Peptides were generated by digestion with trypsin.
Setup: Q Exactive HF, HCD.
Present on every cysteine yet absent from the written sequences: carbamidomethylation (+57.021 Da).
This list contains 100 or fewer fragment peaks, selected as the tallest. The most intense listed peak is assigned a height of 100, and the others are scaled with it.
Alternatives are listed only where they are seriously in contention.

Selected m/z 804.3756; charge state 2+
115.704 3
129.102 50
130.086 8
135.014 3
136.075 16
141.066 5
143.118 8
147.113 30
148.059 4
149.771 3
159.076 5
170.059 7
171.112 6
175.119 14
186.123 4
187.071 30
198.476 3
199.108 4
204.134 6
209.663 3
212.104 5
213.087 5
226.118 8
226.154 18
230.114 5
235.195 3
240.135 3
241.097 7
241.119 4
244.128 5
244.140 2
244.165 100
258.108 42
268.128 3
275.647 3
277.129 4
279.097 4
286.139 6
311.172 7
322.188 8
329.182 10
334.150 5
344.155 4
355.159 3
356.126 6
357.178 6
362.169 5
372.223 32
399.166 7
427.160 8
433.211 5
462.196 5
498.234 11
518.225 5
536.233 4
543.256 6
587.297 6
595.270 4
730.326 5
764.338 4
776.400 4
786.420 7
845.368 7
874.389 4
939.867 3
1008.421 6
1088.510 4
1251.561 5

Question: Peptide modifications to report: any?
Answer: No, none.

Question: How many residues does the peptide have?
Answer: It has 14 residues.

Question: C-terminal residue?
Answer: Lysine, symbol K.

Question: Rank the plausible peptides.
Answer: ADAVYDKEEVEDPK (almost certain, 99%)

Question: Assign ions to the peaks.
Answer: 129.102 = y1-H2O | 130.086 = y1-NH3 | 136.075 = immonium Y | 143.118 = internal-AV-CO | 147.113 = y1 | 159.076 = a2 | 171.112 = internal-AV | 187.071 = b2 | 213.087 = internal-DP | 226.154 = y2-H2O | 230.114 = a3 | 244.128 = internal-DK | 244.165 = y2 | 258.108 = b3 | 279.097 = internal-YD | 286.139 = internal-DAV | 329.182 = a4 | 357.178 = b4 | 536.233 = internal-YDKE | 587.297 = y5 | 874.389 = b8-H2O | 1088.510 = y9 | 1251.561 = y10

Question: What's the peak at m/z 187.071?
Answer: m/z 187.071 corresponds to b2, i.e. the first 2 residues (AD), charge 1+.

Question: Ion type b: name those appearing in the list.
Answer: b2, b3 and b4.

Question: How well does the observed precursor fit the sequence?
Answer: Since the calculated m/z is 804.3754, the error works out to +0.2 ppm.

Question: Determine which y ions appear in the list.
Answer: y1, y2, y5, y9 and y10.